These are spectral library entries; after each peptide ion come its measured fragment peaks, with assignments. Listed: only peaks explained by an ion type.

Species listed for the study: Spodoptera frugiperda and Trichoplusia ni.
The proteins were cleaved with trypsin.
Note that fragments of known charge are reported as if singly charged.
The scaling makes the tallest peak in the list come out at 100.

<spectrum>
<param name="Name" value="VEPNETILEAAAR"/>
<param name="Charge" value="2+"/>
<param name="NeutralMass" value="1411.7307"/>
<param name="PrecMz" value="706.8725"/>
<Mz>158.092 175.119 184.108 201.123 212.103 216.098 226.082 229.117 244.093 246.156 317.193 323.135 327.131 341.146 345.140 388.230 440.211 442.193 517.273 555.278 630.357 743.441 844.488 955.520 973.531 1069.564 1070.551 1087.574 1166.611 1184.627</Mz>
<y>3 27 14 49 72 3 5 21 12 7 10 5 8 49 6 38 4 20 46 6 100 62 72 9 58 4 6 53 13 89</y>
<assignment>"y1-17" "y1" "internal-PN-28" "a2" "internal-PN" "internal-NE-28" "internal-NE-18" "b2" "internal-NE" "y2" "y3" "internal-EPN-18" "internal-NET-18" "internal-EPN" "internal-NET" "y4" "b4" "internal-PNET" "y5" "internal-PNETI" "y6" "y7" "y8" "y9-18" "y9" "y10-18" "y10-17" "y10" "y11-18" "y11"</assignment>
</spectrum>
Certainty: almost certain

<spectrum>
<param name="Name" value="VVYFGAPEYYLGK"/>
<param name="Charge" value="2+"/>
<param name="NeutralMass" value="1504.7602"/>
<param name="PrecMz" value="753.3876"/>
<Mz>120.081 129.102 130.087 136.076 147.113 171.149 199.108 199.144 204.134 205.097 227.103 235.144 263.139 276.135 283.144 311.138 317.220 327.135 362.212 368.161 390.166 480.283 553.230 643.347 666.313 869.443 940.479 997.499 1144.568 1307.636</Mz>
<y>29 12 5 100 8 72 4 53 16 7 20 5 5 5 43 15 15 4 10 24 27 18 16 14 8 50 4 23 13 6</y>
<assignment>"immonium F" "y1-18" "y1-17" "immonium Y" "y1" "a2" "internal-PE-28" "b2" "y2" "internal-FG" "internal-PE" "internal-VY-28" "internal-VY" "internal-FGA" "internal-YF-28" "internal-YF" "y3" "internal-YY" "b3" "internal-YFG" "internal-PEY" "y4" "internal-PEYY" "y5" "internal-PEYYL" "y7" "y8" "y9" "y10" "y11"</assignment>
</spectrum>
Certainty: almost certain

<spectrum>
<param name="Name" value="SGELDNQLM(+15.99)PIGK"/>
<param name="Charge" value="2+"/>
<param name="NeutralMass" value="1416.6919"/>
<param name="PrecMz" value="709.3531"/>
<Mz>117.066 129.102 130.086 145.061 147.113 186.124 187.108 204.134 274.103 317.218 329.182 358.182 414.271 471.217 497.309 561.307 610.395 674.392 852.495 916.494 967.523 1031.515</Mz>
<y>8 27 10 35 19 11 6 74 58 15 14 7 100 7 11 15 6 11 9 7 14 11</y>
<assignment>"a2" "y1-18" "y1-17" "b2" "y1" "y2-18" "y2-17" "y2" "b3" "y3" "y6-17^2" "internal-LM(+15.99)P" "y4" "internal-LDNQ" "y5-64" "y5" "y6-64" "y6" "y8-64" "y8" "y9-64" "y9"</assignment>
</spectrum>
Certainty: almost certain

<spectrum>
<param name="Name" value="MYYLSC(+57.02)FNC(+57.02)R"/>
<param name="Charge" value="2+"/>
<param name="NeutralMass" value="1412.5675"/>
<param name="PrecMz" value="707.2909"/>
<Mz>120.081 133.043 136.076 158.092 175.119 183.113 201.124 248.070 249.160 267.116 277.155 295.111 299.140 318.123 327.133 335.147 432.164 449.192 458.174 596.259 756.289 826.292 843.322 956.406 1119.470 1282.523</Mz>
<y>19 4 84 4 18 3 11 5 16 100 6 48 9 5 5 3 6 6 13 10 16 3 67 39 43 6</y>
<assignment>"immonium F" "immonium C(cam)" "immonium Y" "y1-17" "y1" "internal-LS-18" "internal-LS" "internal-SC(+57.02)" "internal-YL-28" "a2" "internal-YL" "b2" "internal-YY-28" "y2-17" "internal-YY" "y2" "y3-17" "y3" "b3" "y4" "y5" "y6-17" "y6" "y7" "y8" "y9"</assignment>
</spectrum>
Certainty: almost certain

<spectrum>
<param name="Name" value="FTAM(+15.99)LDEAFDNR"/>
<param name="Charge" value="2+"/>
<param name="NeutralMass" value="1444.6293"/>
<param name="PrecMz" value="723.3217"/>
<Mz>120.081 145.097 155.082 158.092 173.093 175.119 201.123 219.080 221.129 229.118 231.113 233.132 249.124 261.127 272.136 289.162 302.147 320.127 320.161 404.190 449.185 467.195 551.259 622.294 733.323 751.336 866.363 979.448 1062.485 1133.522 1197.522 1234.569</Mz>
<y>66 5 9 6 5 24 33 30 35 8 52 11 20 8 13 100 35 9 12 11 4 9 18 33 10 41 60 56 24 35 7 8</y>
<assignment>"immonium F" "internal-TA-28" "internal-TA-18" "y1-17" "internal-TA" "y1" "internal-LD-28" "internal-AM(+15.99)" "a2" "internal-LD" "b2-18" "internal-M(+15.99)L-28" "b2" "internal-M(+15.99)L" "y2-17" "y2" "b3-18" "internal-TAM(+15.99)" "b3" "y3" "b4-18" "b4" "y4" "y5" "y6-18" "y6" "y7" "y8" "y9-64" "y10-64" "y10" "y11-64"</assignment>
</spectrum>
Certainty: almost certain

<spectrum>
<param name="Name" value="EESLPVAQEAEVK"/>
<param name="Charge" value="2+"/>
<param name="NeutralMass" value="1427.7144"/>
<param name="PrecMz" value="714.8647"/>
<Mz>129.102 130.087 147.113 231.098 241.082 246.181 259.092 268.166 328.114 329.147 346.125 357.213 396.227 446.262 525.267 575.302 596.303 703.363 774.398 873.468 970.520 1170.641</Mz>
<y>15 8 23 16 21 9 21 8 51 5 21 29 9 10 9 8 10 7 29 10 100 5</y>
<assignment>"y1-18" "y1-17" "y1" "a2" "b2-18" "y2" "b2" "internal-PVA" "b3-18" "internal-AQE" "b3" "y3-18" "internal-PVAQ" "y4" "internal-PVAQE" "y5" "internal-PVAQEA" "y6" "y7" "y8" "y9" "y11"</assignment>
</spectrum>
Certainty: almost certain